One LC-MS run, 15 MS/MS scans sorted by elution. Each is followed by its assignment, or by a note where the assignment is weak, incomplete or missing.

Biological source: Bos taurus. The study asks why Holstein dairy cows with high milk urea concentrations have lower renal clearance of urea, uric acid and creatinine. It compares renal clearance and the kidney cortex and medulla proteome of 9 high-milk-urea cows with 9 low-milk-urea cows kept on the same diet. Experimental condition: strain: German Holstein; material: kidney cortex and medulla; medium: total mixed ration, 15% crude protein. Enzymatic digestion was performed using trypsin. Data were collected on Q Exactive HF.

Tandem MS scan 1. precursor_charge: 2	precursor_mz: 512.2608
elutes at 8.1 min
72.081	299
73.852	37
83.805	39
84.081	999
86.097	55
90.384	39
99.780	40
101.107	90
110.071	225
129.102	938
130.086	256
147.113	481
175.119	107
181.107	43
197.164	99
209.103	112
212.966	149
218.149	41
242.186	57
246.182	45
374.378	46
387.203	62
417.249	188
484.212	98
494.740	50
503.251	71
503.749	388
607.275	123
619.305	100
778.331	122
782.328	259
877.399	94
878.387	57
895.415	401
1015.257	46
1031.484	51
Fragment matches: 147.11 is y1; 246.18 is y2; 417.25 is y4; 619.31 is y6; 782.33 is y7; 895.42 is y8; 242.19 is b2; 607.28 is b5; 778.33 is b7; 877.40 is b8; 129.10 is y1-H2O; 130.09 is y1-NH3; 878.39 is y8-NH3; 387.20 is b3-H2O; 101.11 is a1; 503.25 is parent-H2O(2+); 503.75 is parent-NH3(2+); 72.08 is imm(V); 84.08 is imm(K-NH3); 86.10 is imm(L/I)
Matches:
#1 KLM(diox)SDNGVK (prob. 90%)
Calculated mass: 1022.5066 Da; Precursor mass error: +0.4 ppm; Explained intensity: 81%; Precursor neutral mass: 1022.507 Da; Order not shown by the fragments: S4-D5, N6-G7

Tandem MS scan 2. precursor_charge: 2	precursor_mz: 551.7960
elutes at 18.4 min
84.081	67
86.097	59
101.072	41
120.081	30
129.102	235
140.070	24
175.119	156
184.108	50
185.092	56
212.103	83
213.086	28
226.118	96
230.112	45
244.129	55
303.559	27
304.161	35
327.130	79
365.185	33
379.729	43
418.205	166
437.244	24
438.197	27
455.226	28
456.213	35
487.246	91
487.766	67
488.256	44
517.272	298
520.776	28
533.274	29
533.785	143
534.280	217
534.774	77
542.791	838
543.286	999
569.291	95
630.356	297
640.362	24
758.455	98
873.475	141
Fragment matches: 175.12 is y1; 304.16 is y2; 418.21 is y3; 517.27 is y4; 630.36 is y5; 758.46 is y6; 379.73 is y6(2+); 873.48 is y7; 437.24 is y7(2+); 487.77 is y8(2+); 230.11 is b2; 212.10 is b2-H2O; 213.09 is b2-NH3; 327.13 is b3-H2O; 455.23 is b4-H2O; 456.21 is b4-NH3; 569.29 is b5-NH3; 101.07 is a1; 542.79 is parent-H2O(2+); 543.29 is parent-NH3(2+); 244.13 is internal DK; 84.08 is imm(K-NH3); 86.10 is imm(L/I)
Matches:
#1 QTDKLVNER (prob. 99%)
Calculated mass: 1101.5778 Da; Precursor mass error: -0.4 ppm; Explained intensity: 75%; Precursor neutral mass: 1101.577 Da; Order not shown by the fragments: none

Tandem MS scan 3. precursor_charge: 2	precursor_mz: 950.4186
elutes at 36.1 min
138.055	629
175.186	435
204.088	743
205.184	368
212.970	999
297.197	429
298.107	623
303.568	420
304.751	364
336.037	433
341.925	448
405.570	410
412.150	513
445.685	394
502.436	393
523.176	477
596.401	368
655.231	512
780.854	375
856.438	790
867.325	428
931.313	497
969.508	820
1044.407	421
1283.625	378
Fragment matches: 298.11 is y2; 412.15 is y3; 655.23 is y5; 931.31 is y7; 1044.41 is y8; 856.44 is b7; 969.51 is b8; 523.18 is y4-NH3
Matches:
#1 KLEEDQIIM(ox)EDQNC(triox)K (prob. 30%)
#2 other (prob. 70%)
Precursor neutral mass: 1898.823 Da

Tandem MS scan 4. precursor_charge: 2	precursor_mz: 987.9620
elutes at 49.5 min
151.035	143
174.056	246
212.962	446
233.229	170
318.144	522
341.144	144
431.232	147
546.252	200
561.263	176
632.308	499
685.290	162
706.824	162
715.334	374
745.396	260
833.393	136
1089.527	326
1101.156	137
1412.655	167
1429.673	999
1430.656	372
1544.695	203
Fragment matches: 632.31 is y6; 745.40 is y7; 1089.53 is y10; 1429.67 is y13; 715.33 is y13(2+); 1544.70 is y14; 318.14 is b2; 431.23 is b3; 546.25 is b4; 1412.66 is y13-NH3; 706.82 is y13-NH3(2+); 341.14 is internal PNE
Matches:
#1 VW(diox)LDPNETNEIANANSR (prob. 40%)
#2 other (prob. 60%)
Precursor neutral mass: 1973.909 Da

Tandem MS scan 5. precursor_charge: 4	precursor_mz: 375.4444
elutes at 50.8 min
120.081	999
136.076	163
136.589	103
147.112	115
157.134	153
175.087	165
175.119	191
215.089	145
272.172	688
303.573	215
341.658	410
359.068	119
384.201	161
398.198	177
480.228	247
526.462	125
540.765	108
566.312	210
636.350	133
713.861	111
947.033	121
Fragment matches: 175.12 is y1; 272.17 is y2; 136.59 is y2(2+); 480.23 is b4; 341.66 is b5(2+); 398.20 is b6(2+); 540.77 is b9(2+); 566.31 is internal HW(ox)LL; 120.08 is imm(F)
Matches:
#1 RGEHW(ox)LLDGFPR (prob. 75%)
#2 other (prob. 25%)
Precursor neutral mass: 1497.748 Da

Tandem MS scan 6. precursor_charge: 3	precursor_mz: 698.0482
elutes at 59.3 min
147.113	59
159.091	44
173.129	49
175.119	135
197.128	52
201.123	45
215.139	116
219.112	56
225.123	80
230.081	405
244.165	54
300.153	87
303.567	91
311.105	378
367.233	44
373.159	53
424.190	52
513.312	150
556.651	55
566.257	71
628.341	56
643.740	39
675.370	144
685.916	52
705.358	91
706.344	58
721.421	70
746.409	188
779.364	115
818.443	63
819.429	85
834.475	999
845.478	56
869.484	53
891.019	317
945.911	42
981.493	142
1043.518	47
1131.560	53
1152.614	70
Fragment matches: 175.12 is y1; 685.92 is y13(2+); 721.42 is y14(2+); 834.48 is y16(2+); 556.65 is y16(3+); 891.02 is y17(2+); 311.11 is b2; 424.19 is b3; 173.13 is internal SI-CO; 201.12 is internal SI
Matches:
#1 YM(ox)LPEASILVTTRPSAIGR selected as M+1 (prob. 90%)
Calculated mass: 2090.1194 Da; Explained intensity: 45%; Precursor neutral mass: 2091.123 Da (M+1 peak); Order not shown by the fragments: Y1-M2, P4-E5, S7-G18

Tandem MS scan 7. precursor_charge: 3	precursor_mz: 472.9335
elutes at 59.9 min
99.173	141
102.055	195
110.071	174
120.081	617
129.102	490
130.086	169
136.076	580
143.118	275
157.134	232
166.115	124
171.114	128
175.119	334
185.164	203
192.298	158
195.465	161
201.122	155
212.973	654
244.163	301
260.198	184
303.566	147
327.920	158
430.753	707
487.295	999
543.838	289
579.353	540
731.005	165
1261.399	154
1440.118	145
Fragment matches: 175.12 is y1; 166.12 is y2(2+); 430.75 is y7(2+); 487.30 is y8(2+); 543.84 is y9(2+); 579.35 is y10(2+); 102.06 is a1
Matches:
#1 EEALLSVLTERR selected as M+1 (prob. 99%)
Calculated mass: 1414.7780 Da; Explained intensity: 37%; Precursor neutral mass: 1415.779 Da (M+1 peak); Order not shown by the fragments: S6-E10

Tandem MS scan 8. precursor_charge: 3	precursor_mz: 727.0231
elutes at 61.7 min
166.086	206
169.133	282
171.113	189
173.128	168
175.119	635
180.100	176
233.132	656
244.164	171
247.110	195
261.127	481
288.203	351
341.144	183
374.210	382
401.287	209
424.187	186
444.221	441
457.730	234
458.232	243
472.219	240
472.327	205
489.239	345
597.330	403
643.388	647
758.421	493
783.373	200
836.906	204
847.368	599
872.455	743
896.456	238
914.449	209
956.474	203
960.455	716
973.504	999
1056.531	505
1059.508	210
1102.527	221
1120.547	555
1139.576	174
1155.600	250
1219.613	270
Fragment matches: 175.12 is y1; 288.20 is y2; 401.29 is y3; 472.33 is y4; 643.39 is y6; 758.42 is y7; 872.46 is y8; 973.50 is y9; 1120.55 is y10; 1219.61 is y11; 847.37 is b8; 960.46 is b9; 1059.51 is b10; 956.47 is y9-NH3; 1102.53 is y10-H2O; 171.11 is internal GI; 247.11 is internal VM(ox)
Matches:
#1 M(diox)LLDPMGGIVM(ox)TNDGNAILR (prob. 55%)
#2 MLLDPM(diox)GGIVM(ox)TNDGNAILR (prob. 30%)
#3 other (prob. 15%)
The peaks do not settle the modification site.
Precursor neutral mass: 2178.047 Da

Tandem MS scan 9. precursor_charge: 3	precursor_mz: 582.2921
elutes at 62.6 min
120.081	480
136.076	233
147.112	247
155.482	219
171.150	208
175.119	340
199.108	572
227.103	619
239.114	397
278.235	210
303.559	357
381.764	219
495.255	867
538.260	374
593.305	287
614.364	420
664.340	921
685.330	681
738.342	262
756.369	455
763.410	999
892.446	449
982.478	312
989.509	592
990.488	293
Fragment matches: 175.12 is y1; 593.31 is y4; 664.34 is y5; 763.41 is y6; 892.45 is y7; 989.51 is y8; 495.26 is y8(2+); 239.11 is b2; 538.26 is b5; 685.33 is b6; 756.37 is b7; 199.11 is internal PE-CO; 227.10 is internal PE; 120.08 is imm(F)
Matches:
#1 THIADFAPEVAW(diox)VTR (prob. 85%)
#2 other (prob. 15%)
Calculated mass: 1743.8580 Da; Precursor mass error: -2.0 ppm; Explained intensity: 73%; Precursor neutral mass: 1743.854 Da; Order not shown by the fragments: T1-H2, I3-D5, W12-T14

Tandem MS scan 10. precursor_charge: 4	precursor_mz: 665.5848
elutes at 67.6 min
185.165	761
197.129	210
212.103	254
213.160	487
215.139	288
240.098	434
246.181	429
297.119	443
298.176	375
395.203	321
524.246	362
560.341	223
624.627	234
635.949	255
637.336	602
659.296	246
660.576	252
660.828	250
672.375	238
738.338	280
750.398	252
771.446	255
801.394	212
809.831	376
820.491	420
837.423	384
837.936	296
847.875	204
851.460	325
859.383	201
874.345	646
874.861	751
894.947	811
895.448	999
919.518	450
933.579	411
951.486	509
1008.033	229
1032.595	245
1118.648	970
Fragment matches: 395.20 is y3; 524.25 is y4; 637.34 is y5; 851.46 is y7; 837.42 is y14(2+); 894.95 is y15(2+); 951.49 is y16(2+); 1008.03 is y17(2+); 240.10 is b2-NH3; 297.12 is b3-NH3; 738.34 is b7-H2O; 660.58 is parent-H2O(4+); 660.83 is parent-NH3(4+); 895.45 is y15(2+) 13C
Matches:
#1 QQGAEELLDEESRIHATLLEYGR selected as M+2 (prob. 90%)
Calculated mass: 2656.3093 Da; Explained intensity: 39%; Precursor neutral mass: 2658.310 Da (M+2 peak); Order not shown by the fragments: Q1-E6, E10-A16, T17-L18, Y21-R23

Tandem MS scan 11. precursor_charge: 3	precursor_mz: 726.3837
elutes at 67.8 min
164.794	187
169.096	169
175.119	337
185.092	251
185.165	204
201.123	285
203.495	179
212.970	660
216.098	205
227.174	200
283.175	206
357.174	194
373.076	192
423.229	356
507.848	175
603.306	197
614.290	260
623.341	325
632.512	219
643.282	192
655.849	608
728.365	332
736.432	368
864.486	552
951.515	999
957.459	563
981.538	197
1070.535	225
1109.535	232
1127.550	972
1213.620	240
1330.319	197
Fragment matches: 423.23 is y3; 623.34 is y5; 736.43 is y6; 864.49 is y8; 951.52 is y9; 957.46 is b9; 1070.54 is b10; 1127.55 is b11; 169.10 is b2-NH3; 1109.54 is b11-H2O; 201.12 is internal IS; 216.10 is internal SGA
Matches:
#1 KGEPISTEDLGVSGALTVLM(diox)K (prob. 40%)
#2 other (prob. 60%)
Precursor neutral mass: 2176.129 Da

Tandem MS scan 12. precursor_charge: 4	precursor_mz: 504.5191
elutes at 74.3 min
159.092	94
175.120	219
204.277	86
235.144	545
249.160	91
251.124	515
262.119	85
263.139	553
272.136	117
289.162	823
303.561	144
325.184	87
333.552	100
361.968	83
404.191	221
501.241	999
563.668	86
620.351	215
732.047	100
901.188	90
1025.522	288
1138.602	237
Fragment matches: 175.12 is y1; 289.16 is y2; 404.19 is y3; 501.24 is y4; 251.12 is y4(2+); 263.14 is b2; 272.14 is y2-NH3; 235.14 is a2; 159.09 is imm(W)
Matches:
#1 VYIGSFWSHPLLIPDNR selected as M+1 (prob. 90%)
Calculated mass: 2013.0472 Da; Explained intensity: 71%; Precursor neutral mass: 2014.047 Da (M+1 peak); Order not shown by the fragments: V1-Y2, I3-I13

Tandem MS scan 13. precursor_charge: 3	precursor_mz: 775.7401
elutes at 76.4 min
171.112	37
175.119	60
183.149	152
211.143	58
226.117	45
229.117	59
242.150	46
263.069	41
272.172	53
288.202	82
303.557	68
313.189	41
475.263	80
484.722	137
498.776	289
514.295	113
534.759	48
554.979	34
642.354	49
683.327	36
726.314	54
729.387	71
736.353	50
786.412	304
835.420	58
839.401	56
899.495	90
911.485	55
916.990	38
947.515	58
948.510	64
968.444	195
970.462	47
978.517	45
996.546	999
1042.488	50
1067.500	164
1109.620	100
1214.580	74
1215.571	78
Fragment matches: 175.12 is y1; 288.20 is y2; 514.30 is y4; 642.35 is y5; 729.39 is y6; 786.41 is y7; 899.50 is y8; 996.55 is y9; 498.78 is y9(2+); 1109.62 is y10; 726.31 is b6; 839.40 is b7; 968.44 is b8; 484.72 is b8(2+); 1067.50 is b9; 1214.58 is b10; 978.52 is y9-H2O; 171.11 is internal LG; 183.15 is internal LP-CO; 211.14 is internal LP; 226.12 is internal QP; 229.12 is internal EV
Matches:
#1 TMKDSYIEVFLPLGSQPELR selected as M+2 (prob. 99%)
Calculated mass: 2322.1930 Da; Explained intensity: 77%; Precursor neutral mass: 2324.198 Da (M+2 peak); Order not shown by the fragments: T1-Y6, P17-E18

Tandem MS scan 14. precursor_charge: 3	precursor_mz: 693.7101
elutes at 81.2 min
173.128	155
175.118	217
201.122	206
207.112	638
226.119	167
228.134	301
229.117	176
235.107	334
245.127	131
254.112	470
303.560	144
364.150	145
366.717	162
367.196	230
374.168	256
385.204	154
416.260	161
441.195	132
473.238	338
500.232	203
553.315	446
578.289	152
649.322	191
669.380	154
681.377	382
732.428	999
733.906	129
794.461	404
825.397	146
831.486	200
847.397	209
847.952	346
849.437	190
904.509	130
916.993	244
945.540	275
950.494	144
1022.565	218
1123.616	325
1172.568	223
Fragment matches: 175.12 is y1; 416.26 is y3; 553.32 is y4; 681.38 is y5; 794.46 is y6; 1022.57 is y8; 1123.62 is y9; 669.38 is y11(2+); 733.91 is y12(2+); 847.95 is y14(2+); 904.51 is y15(2+); 385.20 is b3; 500.23 is b4; 1172.57 is b10; 254.11 is b2-H2O; 367.20 is b3-H2O; 825.40 is b7-H2O; 201.12 is internal LD-CO; 229.12 is internal LD
Matches:
#1 (fo)-DKLDLETLTDILQHQIR (prob. 85%)
#2 other (prob. 15%)
Calculated mass: 2078.1008 Da; Precursor mass error: +3.7 ppm; Explained intensity: 46%; Precursor neutral mass: 2078.108 Da; Order not shown by the fragments: D1-K2, T7-L8, Q15-I16

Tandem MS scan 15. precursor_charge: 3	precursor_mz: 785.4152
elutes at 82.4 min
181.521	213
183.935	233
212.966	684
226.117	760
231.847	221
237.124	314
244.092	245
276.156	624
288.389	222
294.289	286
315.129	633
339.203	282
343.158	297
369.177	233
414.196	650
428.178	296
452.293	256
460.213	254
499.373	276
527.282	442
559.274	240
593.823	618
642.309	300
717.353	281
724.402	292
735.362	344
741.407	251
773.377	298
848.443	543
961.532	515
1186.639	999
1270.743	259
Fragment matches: 276.16 is y2; 735.36 is y5; 848.44 is y6; 961.53 is y7; 1186.64 is y9; 593.82 is y9(2+); 315.13 is b4; 414.20 is b5; 527.28 is b6; 741.41 is b8; 717.35 is y5-H2O; 226.12 is internal PQ; 244.09 is internal GAD; 339.20 is internal PQL; 343.16 is internal GADV; 428.18 is internal TYY
Matches:
#1 AGADVIITYYTPQLLQW(diox)LKE (prob. 40%)
#2 other (prob. 60%)
Precursor neutral mass: 2353.224 Da